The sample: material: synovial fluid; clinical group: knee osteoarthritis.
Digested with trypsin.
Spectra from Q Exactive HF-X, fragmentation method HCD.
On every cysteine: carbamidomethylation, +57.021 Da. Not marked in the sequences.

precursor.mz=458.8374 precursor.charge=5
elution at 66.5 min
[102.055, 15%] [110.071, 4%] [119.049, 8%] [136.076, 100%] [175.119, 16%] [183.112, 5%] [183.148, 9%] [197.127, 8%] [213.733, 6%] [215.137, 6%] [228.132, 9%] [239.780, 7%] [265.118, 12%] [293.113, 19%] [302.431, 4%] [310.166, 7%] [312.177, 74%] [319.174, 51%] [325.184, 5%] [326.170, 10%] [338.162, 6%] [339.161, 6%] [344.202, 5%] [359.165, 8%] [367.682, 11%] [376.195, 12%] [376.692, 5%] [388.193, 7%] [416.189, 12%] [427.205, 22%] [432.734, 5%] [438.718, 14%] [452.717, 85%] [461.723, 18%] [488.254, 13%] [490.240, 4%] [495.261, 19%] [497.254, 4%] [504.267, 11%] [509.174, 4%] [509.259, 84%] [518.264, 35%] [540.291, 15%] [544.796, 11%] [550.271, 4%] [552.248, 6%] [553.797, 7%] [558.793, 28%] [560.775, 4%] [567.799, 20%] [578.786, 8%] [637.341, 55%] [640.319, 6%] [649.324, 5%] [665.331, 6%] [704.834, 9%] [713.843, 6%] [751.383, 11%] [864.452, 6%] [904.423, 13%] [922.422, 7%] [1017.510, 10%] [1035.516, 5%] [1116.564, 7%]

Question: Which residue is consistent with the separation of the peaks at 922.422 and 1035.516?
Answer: A gap of 113.094 fits leucine or isoleucine (L/I), residue mass 113.084.

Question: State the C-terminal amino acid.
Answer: Arginine, i.e. R.

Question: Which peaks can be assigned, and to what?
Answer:
102.055 a1
110.071 imm H
136.076 imm Y
175.119 y1
228.132 internal-LN
265.118 internal-YE-CO
293.113 internal-YE
310.166 y5-H2O 2+
312.177 y2
319.174 y5 2+
325.184 internal-LNP
326.170 internal-PLD
367.682 y6-NH3 2+
376.195 y6 2+
388.193 b7-H2O 2+
427.205 y3
432.734 y7 2+
452.717 b8-H2O 2+
461.723 b8 2+
488.254 y8-H2O 2+
490.240 b5-H2O
497.254 y8 2+
509.259 b9-H2O 2+
518.264 b9 2+
540.291 y4
552.248 internal-HREE
558.793 b10-H2O 2+
567.799 b10 2+
578.786 y9 2+
637.341 y5
640.319 b11-H2O 2+
649.324 b11 2+
704.834 b12-H2O 2+
713.843 b12 2+
751.383 y6
864.452 y7
904.423 b8-H2O
922.422 b8
1017.510 b9-H2O
1035.516 b9
1116.564 b10-H2O

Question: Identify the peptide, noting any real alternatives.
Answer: {"EGAIHREELVYELNPLDHR": "very high"}